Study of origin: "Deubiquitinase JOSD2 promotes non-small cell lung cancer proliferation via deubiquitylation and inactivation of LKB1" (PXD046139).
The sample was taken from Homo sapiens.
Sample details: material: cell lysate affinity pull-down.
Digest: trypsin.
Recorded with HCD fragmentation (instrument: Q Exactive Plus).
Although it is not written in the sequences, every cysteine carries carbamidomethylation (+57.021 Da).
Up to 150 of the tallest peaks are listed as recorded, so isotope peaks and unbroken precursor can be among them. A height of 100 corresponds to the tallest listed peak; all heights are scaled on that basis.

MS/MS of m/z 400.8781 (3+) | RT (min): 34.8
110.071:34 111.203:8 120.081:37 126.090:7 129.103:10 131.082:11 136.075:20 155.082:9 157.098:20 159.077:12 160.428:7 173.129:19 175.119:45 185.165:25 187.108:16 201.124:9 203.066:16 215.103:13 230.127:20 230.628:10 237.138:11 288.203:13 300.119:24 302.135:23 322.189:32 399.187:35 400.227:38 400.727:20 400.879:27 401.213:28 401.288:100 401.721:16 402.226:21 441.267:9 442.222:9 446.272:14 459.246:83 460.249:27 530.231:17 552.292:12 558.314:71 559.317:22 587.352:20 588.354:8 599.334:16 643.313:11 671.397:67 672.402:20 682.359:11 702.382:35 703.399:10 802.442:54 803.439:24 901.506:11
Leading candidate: PSDVMLVHFR (0.99)
PTMs: none; Elemental formula: C54H85N15O14S; Theoretical neutral mass: 1199.6121 Da; Mass error: +0.3 ppm; Explained intensity: 63%; Taxon: Homo sapiens; Measured neutral mass: 1199.612 Da
Interpreted peaks:
175.119,y(1)
322.189,y(2)
459.246,y(3)
230.127,y(3)++
558.314,y(4)
671.397,y(5)
802.442,y(6)
901.506,y(7)
552.292,y(9)++
300.119,b(3)
399.187,b(4)
530.231,b(5)
643.313,b(6)
442.222,y(3)-NH3
157.098,a(2)
400.879,p+++
187.108,DV-CO internal
203.066,SD internal
215.103,DV internal
302.135,SDV internal
110.071,immonium H
120.081,immonium F
230.628,y(3)++ isotope
401.213,p+++ isotope
460.249,y(3) isotope
559.317,y(4) isotope
672.402,y(5) isotope
803.439,y(6) isotope